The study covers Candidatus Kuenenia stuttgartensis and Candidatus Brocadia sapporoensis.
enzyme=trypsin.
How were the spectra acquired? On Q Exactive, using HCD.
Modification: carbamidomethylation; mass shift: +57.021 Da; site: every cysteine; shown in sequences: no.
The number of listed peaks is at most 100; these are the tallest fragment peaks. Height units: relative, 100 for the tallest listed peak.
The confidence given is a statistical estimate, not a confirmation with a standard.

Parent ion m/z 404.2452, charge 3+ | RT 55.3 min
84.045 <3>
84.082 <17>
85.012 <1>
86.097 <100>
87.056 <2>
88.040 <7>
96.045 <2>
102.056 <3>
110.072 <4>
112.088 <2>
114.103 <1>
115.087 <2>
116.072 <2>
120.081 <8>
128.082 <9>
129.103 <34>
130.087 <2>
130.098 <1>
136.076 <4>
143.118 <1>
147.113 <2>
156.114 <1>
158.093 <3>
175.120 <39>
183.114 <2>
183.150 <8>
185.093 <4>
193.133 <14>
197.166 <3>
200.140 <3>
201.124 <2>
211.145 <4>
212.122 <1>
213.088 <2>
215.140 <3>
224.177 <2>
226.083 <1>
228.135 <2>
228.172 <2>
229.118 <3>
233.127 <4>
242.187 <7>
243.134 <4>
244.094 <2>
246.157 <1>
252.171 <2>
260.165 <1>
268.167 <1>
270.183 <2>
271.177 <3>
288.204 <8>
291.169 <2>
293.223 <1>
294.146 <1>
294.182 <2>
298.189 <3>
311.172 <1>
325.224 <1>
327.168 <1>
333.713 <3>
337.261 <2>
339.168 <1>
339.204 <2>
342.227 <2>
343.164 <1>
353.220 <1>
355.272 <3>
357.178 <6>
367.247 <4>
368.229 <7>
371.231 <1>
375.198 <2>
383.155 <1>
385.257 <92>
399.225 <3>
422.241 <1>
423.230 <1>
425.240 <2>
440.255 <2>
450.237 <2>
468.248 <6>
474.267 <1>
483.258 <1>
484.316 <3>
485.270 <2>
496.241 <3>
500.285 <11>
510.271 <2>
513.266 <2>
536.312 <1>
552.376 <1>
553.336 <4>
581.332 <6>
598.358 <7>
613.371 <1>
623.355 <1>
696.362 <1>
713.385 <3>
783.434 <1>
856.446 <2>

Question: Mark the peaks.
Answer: {"imm(E-H2O)": 84.05, "imm(K-NH3)": 84.08, "imm(L/I)": 86.10, "imm(N)": 87.06, "imm(D)": 88.04, "imm(E)": 102.06, "imm(R-NH3)": 112.09, "y1-NH3": 158.09, "y1": 175.12, "internal PL-CO": 183.15, "internal DP-CO": 185.09, "y3 2+": 193.13, "internal NI-CO": 200.14, "internal ID-CO": 201.12, "internal PL": 211.15, "internal DP": 213.09, "internal IE-CO": 215.14, "b2-H2O": 224.18, "internal EN-H2O": 226.08, "internal NI": 228.14, "internal ID": 229.12, "b2": 242.19, "internal IE": 243.13, "internal EN": 244.09, "y2-NH3": 271.18, "y2": 288.20, "b5-NH3 2+": 291.17, "b3-H2O": 337.26, "internal IEN-H2O": 339.17, "internal NID": 343.16, "internal KIE-H2O": 353.22, "b3": 355.27, "internal IEN": 357.18, "y3-H2O": 367.25, "y3-NH3": 368.23, "internal KIE": 371.23, "y3": 385.26, "y4-NH3": 483.26, "b4": 484.32, "y8 2+": 485.27, "y4": 500.29, "b5-NH3": 581.33, "b5": 598.36, "y5": 613.37}

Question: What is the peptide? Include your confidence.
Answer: IKIENIDPLR
Estimated confidence: near certain, 98%
Next best: none

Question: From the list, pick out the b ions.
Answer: b2, b3, b4 and b5.

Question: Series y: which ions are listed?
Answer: y1, y2, y3, y4, y5 and y8.

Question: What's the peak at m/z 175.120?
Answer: What appears at m/z 175.120 is y1, namely the last residue (R), charge 1+.

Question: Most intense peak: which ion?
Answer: The annotation at m/z 86.097 is imm(L/I), which stands for the immonium ion of leucine or isoleucine.